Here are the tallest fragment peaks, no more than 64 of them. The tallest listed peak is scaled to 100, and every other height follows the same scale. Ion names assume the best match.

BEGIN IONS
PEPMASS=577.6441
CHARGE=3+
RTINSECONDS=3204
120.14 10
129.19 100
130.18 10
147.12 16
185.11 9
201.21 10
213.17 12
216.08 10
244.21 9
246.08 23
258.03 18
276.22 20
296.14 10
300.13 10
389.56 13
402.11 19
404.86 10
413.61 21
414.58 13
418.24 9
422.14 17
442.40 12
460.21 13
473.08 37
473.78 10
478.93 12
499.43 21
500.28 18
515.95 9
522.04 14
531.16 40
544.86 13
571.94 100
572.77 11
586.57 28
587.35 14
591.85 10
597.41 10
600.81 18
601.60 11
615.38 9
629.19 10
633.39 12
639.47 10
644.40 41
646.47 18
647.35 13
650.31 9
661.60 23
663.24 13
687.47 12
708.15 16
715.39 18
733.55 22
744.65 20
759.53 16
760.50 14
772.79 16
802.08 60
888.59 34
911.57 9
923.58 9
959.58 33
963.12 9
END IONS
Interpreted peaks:
147.12,y1
276.22,y2
646.47,y6
759.53,y7
888.59,y8
959.58,y9
744.65,y14(2+)
802.08,y15(2+)
244.21,b2
644.40,b6
129.19,y1-H2O
460.21,b4 or y4
531.16,b5 or y5
600.81,b11(2+) or y11(2+)
571.94,precursor-H2O(3+)
Interpretation: KDDTALKAEIDAALEK (99%)
Mass error: +0.4 ppm
Bonds covered: 9 of 15

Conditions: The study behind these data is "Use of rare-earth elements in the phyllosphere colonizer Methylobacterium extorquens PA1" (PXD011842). The sample material stems from Methylorubrum extorquens PA1. Experimental condition: strain: PA1; material: bacterial cells. Proteins were proteolysed with trypsin. Recorded with HCD fragmentation (instrument: Orbitrap Fusion). The fragment scans are low resolution (about ±0.5 m/z).